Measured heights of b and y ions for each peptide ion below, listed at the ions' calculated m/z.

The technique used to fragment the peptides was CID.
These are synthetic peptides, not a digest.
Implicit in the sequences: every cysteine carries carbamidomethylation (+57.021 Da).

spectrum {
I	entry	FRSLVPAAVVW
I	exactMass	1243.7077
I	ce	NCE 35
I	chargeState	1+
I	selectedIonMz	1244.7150
# MZ|Height|annotation
391.209|0.05|b3
474.271|0.01|y4
504.293|0.07|b4
603.361|0.30|b5
642.361|0.24|y6
700.414|0.02|b6
741.429|0.02|y7
771.451|0.13|b7
842.488|0.14|b8
941.545|0.36|y9
1040.625|1.00|b10
1097.647|0.06|y10
}

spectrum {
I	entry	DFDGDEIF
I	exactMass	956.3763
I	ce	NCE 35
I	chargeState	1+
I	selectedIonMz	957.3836
# MZ|Height|annotation
378.130|0.01|b3
550.178|0.04|b5
679.221|0.18|b6
695.288|0.02|y6
792.305|1.00|b7
}

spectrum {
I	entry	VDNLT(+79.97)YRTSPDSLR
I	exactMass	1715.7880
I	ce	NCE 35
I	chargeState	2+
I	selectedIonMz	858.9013
# MZ|Height|annotation
288.203|0.01|y2
329.146|0.04|b3
375.235|0.50|y3
442.230|0.01|b4
466.251|0.11|y8²⁺
490.262|0.03|y4
547.783|0.89|y9²⁺
565.748|0.02|b9²⁺
587.315|0.18|y5
614.274|0.04|b10²⁺
623.244|0.02|b5
638.290|0.04|y10²⁺
671.787|0.11|b11²⁺
674.347|0.09|y6
694.832|0.23|y11²⁺
751.854|1.00|y12²⁺
771.845|0.03|b13²⁺
775.394|0.38|y7
786.307|0.05|b6
809.367|0.08|y13²⁺
931.496|0.24|y8
942.408|0.22|b7
1043.456|0.04|b8
1094.559|0.24|y9
1130.488|0.06|b9
1227.541|0.02|b10
1275.573|0.03|y10
1342.568|0.34|b11
1542.684|0.05|b13
}

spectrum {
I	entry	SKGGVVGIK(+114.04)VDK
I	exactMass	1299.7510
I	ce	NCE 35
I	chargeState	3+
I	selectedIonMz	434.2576
# MZ|Height|annotation
147.113|0.10|y1
215.126|0.02|b5²⁺
216.134|0.14|b2
262.140|0.33|y2
264.661|0.07|b6²⁺
273.156|0.01|b3
293.171|0.05|b7²⁺
302.177|0.24|y4²⁺
330.177|0.04|b4
349.713|0.06|b8²⁺
358.719|0.35|y5²⁺
361.208|0.69|y3
387.229|0.80|y6²⁺
429.246|0.07|b5
470.782|0.41|b9²⁺
486.298|0.13|y8²⁺
514.809|0.03|y9²⁺
520.317|0.16|b10²⁺
528.314|0.53|b6
543.319|0.27|y10²⁺
577.830|0.29|b11²⁺
585.336|0.65|b7
603.346|1.00|y4
698.420|0.32|b8
716.430|0.15|y5
773.452|0.48|y6
872.520|0.02|y7
}

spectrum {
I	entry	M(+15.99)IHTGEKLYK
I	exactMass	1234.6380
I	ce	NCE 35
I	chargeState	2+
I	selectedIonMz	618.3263
# MZ|Height|annotation
261.127|0.08|b2
310.176|0.28|y2
398.186|0.24|b3
423.260|0.16|y3
463.742|0.12|b8²⁺
488.267|1.00|y8²⁺
499.233|0.20|b4
544.809|0.08|y9²⁺
545.273|0.60|b9²⁺
551.355|0.28|y4
556.255|0.08|b5
680.398|0.08|y5
685.297|0.24|b6
737.419|0.36|y6
813.392|0.16|b7
838.467|0.56|y7
926.476|0.20|b8
975.526|0.56|y8
1089.540|0.52|b9
}

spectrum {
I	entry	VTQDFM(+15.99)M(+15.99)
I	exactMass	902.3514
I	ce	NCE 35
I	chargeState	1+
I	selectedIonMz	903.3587
# MZ|Height|annotation
313.089|0.72|y2
329.182|0.01|b3
444.209|0.06|b4
460.157|0.64|y3
575.184|0.57|y4
591.277|0.21|b5
703.243|0.80|y5
738.313|1.00|b6
804.290|0.23|y6
}

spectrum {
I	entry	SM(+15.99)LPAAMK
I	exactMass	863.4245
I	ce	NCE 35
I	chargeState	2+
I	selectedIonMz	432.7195
# MZ|Height|annotation
147.113|0.03|y1
235.075|0.47|b2
278.153|0.04|y2
315.686|0.01|y6²⁺
348.159|0.28|b3
349.190|0.07|y3
389.204|0.08|y7²⁺
420.228|0.02|y4
516.249|0.02|b5
517.280|0.69|y5
587.286|0.04|b6
630.364|1.00|y6
718.326|0.07|b7
}

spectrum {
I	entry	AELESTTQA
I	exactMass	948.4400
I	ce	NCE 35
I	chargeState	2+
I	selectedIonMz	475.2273
# MZ|Height|annotation
201.087|0.70|b2
218.114|0.30|y2
314.171|0.13|b3
319.161|0.43|y3
420.209|0.35|y4
443.214|1.00|b4
507.241|0.70|y5
530.246|0.26|b5
631.293|0.39|b6
636.284|0.13|y6
732.341|0.30|b7
749.368|0.17|y7
860.400|0.26|b8
}

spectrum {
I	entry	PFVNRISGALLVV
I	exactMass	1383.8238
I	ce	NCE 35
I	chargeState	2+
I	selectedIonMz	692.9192
# MZ|Height|annotation
217.155|0.02|y2
344.197|0.02|b3
458.240|0.02|b4
471.761|0.07|b9²⁺
514.360|0.04|y5
521.324|0.03|y10²⁺
528.303|0.41|b10²⁺
571.381|0.13|y6
584.846|0.71|b11²⁺
614.341|0.02|b5
634.380|1.00|b12²⁺
658.413|0.02|y7
727.425|0.03|b6
814.457|0.03|b7
871.478|0.01|b8
942.516|0.05|b9
1055.600|0.13|b10
1168.684|0.13|b11
}

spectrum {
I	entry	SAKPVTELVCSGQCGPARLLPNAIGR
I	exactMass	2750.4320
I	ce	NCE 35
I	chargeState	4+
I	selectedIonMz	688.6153
# MZ|Height|annotation
287.171|0.03|b3
314.182|0.07|y6²⁺
345.224|0.01|y3
357.195|0.02|b7²⁺
370.724|0.02|y7²⁺
413.737|0.14|b8²⁺
416.262|0.02|y4
427.266|0.01|y8²⁺
463.271|0.20|b9²⁺
465.594|0.01|y13³⁺
483.293|0.03|b5
505.317|0.02|y9²⁺
508.281|0.02|y14³⁺
527.288|0.02|y15³⁺
530.305|0.03|y5
543.287|0.09|b10²⁺
556.298|0.05|y16³⁺
584.340|0.03|b6
586.803|0.04|b11²⁺
589.362|0.08|y11²⁺
609.642|0.33|y17³⁺
615.313|0.05|b12²⁺
617.873|0.17|y12²⁺
627.357|1.00|y6
633.645|0.65|b18³⁺
642.665|0.10|y18³⁺
671.340|0.46|b19³⁺
679.343|0.17|b13²⁺
680.359|0.11|y19³⁺
697.888|0.13|y13²⁺
709.035|0.50|b20³⁺
713.383|0.15|b7
723.374|0.01|y20³⁺
740.441|0.05|y7
741.385|0.03|b21³⁺
759.358|0.06|b14²⁺
761.917|0.09|y14²⁺
779.400|0.04|b22³⁺
787.869|0.09|b15²⁺
790.428|0.31|y15²⁺
803.079|0.03|b23³⁺
822.430|0.04|y23³⁺
826.467|0.24|b8
833.944|0.30|y16²⁺
836.395|0.02|b16²⁺
840.774|0.04|b24³⁺
853.525|0.02|y8
859.781|0.11|b25³⁺
865.128|0.01|y24³⁺
871.914|0.05|b17²⁺
888.807|0.02|y25³⁺
913.959|0.59|y17²⁺
925.535|0.14|b9
949.964|0.10|b18²⁺
963.493|0.13|y18²⁺
1006.506|0.35|b19²⁺
1063.048|0.12|b20²⁺
1085.566|0.03|b10
}

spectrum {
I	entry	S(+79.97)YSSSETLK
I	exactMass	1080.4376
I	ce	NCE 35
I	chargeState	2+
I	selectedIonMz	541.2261
# MZ|Height|annotation
245.647|0.02|y4²⁺
260.197|0.07|y2
331.069|0.73|b2
361.245|0.14|y3
376.195|0.01|y7²⁺
418.101|0.25|b3
490.287|0.22|y4
505.133|0.16|b4
577.319|0.27|y5
592.165|0.08|b5
664.351|0.66|y6
721.208|0.07|b6
751.383|1.00|y7
822.255|0.02|b7
935.339|0.07|b8
}

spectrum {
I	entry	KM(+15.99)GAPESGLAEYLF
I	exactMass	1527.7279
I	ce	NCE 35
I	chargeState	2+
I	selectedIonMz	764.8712
# MZ|Height|annotation
276.138|0.02|b2
279.170|0.07|y2
387.676|0.01|b8²⁺
404.196|0.24|b4
442.234|0.05|y3
444.218|0.01|b9²⁺
479.737|0.01|b10²⁺
501.249|0.02|b5
544.258|0.06|b11²⁺
571.276|0.04|y4
625.790|0.34|b12²⁺
630.292|0.09|b6
642.313|0.06|y5
682.332|1.00|b13²⁺
717.324|0.07|b7
755.397|0.11|y6
774.345|0.01|b8
812.419|0.04|y7
887.429|0.15|b9
899.451|0.08|y8
958.466|0.16|b10
1028.494|0.02|y9
1087.509|0.24|b11
1125.546|0.26|y10
1250.572|0.20|b12
1253.605|0.02|y12
1363.656|0.02|b13
}

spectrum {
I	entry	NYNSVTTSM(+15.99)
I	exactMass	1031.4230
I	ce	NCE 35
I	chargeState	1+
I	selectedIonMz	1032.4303
# MZ|Height|annotation
354.133|0.08|y3
392.156|0.15|b3
455.181|0.78|y4
479.188|0.09|b4
554.249|0.19|y5
578.257|0.40|b5
641.281|0.43|y6
679.305|0.57|b6
755.324|0.36|y7
780.352|0.52|b7
867.384|1.00|b8
918.387|0.14|y8
}